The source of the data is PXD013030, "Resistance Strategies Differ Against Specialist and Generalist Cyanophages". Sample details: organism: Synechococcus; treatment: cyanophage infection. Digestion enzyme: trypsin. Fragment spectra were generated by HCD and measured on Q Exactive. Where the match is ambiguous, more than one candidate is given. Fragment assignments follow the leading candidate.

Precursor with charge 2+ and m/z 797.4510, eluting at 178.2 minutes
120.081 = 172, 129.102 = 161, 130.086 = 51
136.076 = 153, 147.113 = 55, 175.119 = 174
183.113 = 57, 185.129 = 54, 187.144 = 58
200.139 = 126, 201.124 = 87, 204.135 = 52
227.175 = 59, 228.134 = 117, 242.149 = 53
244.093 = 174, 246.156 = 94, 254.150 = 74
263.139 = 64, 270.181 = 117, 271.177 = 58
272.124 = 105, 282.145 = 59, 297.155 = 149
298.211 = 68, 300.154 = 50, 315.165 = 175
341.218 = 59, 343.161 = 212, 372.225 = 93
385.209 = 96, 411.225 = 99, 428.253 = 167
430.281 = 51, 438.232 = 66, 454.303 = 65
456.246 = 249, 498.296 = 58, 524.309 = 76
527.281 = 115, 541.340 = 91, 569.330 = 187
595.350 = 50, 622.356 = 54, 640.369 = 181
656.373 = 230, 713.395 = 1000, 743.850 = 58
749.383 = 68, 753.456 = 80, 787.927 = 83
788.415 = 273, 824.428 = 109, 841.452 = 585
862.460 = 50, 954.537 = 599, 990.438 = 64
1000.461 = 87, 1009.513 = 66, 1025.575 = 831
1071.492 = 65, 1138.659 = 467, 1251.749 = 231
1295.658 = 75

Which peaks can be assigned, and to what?
175.119 [y1 +R]; 246.156 [y2 +A]; 430.281 [y4 +AL]; 656.373 [y6 +PE]; 713.395 [y7 +G]; 841.452 [y8 +Q]; 954.537 [y9 +L]; 1025.575 [y10 +A]; 1138.659 [y11 +L]; 1251.749 [y12 +L]; 343.161 [b4]; 456.246 [b5 +L]; 569.330 [b6 +L]; 640.369 [b7 +A]; 753.456 [b8 +L]; 824.428 [y8-NH3]; 438.232 [b5-H2O]; 622.356 [b7-H2O]; 315.165 [a4]; 428.253 [a5]; 185.129 [LA internal]; 227.175 [IL internal]; 242.149 [LQ internal]; 298.211 [LLA internal]; 385.209 [EALA internal]; 411.225 [PEAL internal]

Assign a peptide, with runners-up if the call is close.
GDGILLALQGPEALAR, 99%

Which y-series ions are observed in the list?
y1, y2, y4, y6, y7, y8, y9, y10, y11 and y12.